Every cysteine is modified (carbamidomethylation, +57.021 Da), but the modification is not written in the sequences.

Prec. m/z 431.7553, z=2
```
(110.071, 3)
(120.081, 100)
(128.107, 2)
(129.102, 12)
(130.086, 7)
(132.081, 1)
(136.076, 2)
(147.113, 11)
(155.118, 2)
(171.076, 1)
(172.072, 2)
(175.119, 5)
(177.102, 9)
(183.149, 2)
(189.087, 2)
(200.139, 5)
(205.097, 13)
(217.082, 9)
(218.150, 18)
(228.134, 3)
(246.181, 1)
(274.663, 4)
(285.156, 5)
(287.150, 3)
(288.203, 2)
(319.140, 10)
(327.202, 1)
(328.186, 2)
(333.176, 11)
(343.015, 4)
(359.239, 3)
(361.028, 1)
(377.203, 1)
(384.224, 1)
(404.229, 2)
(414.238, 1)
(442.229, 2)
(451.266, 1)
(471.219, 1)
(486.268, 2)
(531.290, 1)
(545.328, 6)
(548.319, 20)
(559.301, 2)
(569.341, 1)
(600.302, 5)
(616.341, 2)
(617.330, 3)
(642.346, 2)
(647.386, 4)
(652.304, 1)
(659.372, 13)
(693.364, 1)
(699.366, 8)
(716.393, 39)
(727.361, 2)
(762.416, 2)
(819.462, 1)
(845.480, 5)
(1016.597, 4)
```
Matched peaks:
129.102,y1-H2O
130.086,y1-NH3
136.076,imm Y
147.113,y1
155.118,b1
246.181,y2
545.328,y5
600.302,b5-NH3
617.330,b5
699.366,b6-NH3
716.393,b6
Suggested sequence: (+26.02)-KYDIAVK
Certainty: 65%

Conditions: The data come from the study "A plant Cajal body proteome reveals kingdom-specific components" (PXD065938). Sample from Nicotiana benthamiana. Sample details: material: leaf nuclear fractions and isolated Cajal bodies; extract: fluorescence-activated sorted nuclei and particles, crosslink reversed; method: label-free, Orbitrap Exploris 480, top20 HCD; pooled peak list. Digested with trypsin. Multiply charged fragments may be listed at their singly charged m/z, since the data were charge-deconvoluted.